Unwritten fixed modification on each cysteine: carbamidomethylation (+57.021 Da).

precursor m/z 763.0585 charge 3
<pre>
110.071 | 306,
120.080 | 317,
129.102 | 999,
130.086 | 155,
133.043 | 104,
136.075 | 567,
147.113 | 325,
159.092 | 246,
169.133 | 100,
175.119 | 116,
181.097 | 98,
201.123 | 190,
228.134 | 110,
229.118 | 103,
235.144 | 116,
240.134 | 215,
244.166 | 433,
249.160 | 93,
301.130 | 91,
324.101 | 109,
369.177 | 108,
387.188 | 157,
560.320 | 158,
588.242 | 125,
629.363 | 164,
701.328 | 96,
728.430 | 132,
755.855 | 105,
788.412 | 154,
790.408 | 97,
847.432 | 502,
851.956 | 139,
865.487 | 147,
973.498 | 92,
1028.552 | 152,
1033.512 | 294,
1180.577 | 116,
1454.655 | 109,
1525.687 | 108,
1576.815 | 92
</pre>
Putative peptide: KIYCFPTSYVYHVGGGTLPK (90%)
Formula: C108H159N25O28S
Theoretical neutral mass: 2286.1507 Da
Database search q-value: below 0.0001
Observed mass: 2286.154 Da
Order not shown by the fragments: K1-F5, P6-V10, G14-L18
Identified fragments: 110.071 = imm H, 120.080 = imm F, 129.102 = y1-H2O, 130.086 = y1-NH3, 133.043 = imm C(cam), 136.075 = imm Y, 147.113 = y1, 244.166 = y2, 249.160 = y5-H2O++, 629.363 = y7, 728.430 = y8, 788.412 = y15++, 865.487 = y9, 1028.552 = y10
Looks chimeric with: EKEIYVAGGCFWGTEHYIK/3 at m/z 763.03, with 387.188 = b3, 560.320 = y4, 790.408 = y6, 847.432 = y7, 1033.512 = y8, 1180.577 = y9, 1454.655 = y12, 1525.687 = y13

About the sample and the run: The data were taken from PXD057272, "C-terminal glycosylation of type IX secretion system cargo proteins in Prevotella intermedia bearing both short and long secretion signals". The sample was taken from Prevotella intermedia ATCC 25611 = DSM 20706. Recorded for this sample: strain: ATCC 25611; medium: brain-heart infusion and tryptic soy broth with hemin, vitamin K and cysteine; time: 24 h growth. Digestion enzyme: trypsin. The instrument in this experiment was Orbitrap Fusion Lumos.